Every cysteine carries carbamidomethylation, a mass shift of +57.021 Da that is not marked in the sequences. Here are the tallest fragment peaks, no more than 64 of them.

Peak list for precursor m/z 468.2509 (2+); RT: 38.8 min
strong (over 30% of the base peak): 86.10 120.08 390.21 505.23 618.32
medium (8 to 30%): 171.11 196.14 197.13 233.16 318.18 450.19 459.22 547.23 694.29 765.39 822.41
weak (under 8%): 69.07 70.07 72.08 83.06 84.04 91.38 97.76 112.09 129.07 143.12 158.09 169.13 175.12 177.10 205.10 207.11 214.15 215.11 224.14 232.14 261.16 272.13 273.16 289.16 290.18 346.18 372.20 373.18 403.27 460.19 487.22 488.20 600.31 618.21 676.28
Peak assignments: 175.12 [y1 +R]; 232.14 [y2 +G]; 390.21 [y4 +AS]; 618.32 [y6 +VE]; 822.41 [y8 +FG]; 261.16 [b2 +LF]; 318.18 [b3 +G]; 158.09 [y1-NH3]; 215.11 [y2-NH3]; 372.20 [y4-H2O]; 373.18 [y4-NH3]; 600.31 [y6-H2O]; 233.16 [a2]; 290.18 [a3]; 177.10 [int FG-CO]; 205.10 [int FG]; 72.08 [imm(V)]; 84.04 [imm(E-H2O)]; 86.10 [imm(L/I)]; 112.09 [imm(R-NH3)]; 120.08 [imm(F)]
Peptide call: LFGVEASGR (confidence 99%)
Modified residues: none
Precursor error: +0.0 ppm
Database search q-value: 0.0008
Protein: Protein-glutamine gamma-glutamyltransferase 6 (TGM6, O95932)
Location: 461-469
Neutral mass: 934.487 Da

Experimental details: Taxonomy: Homo sapiens. Recorded for this sample: material: primary CD4 T cells; extract: anti-PKCθ immunoprecipitation. The protease here was trypsin.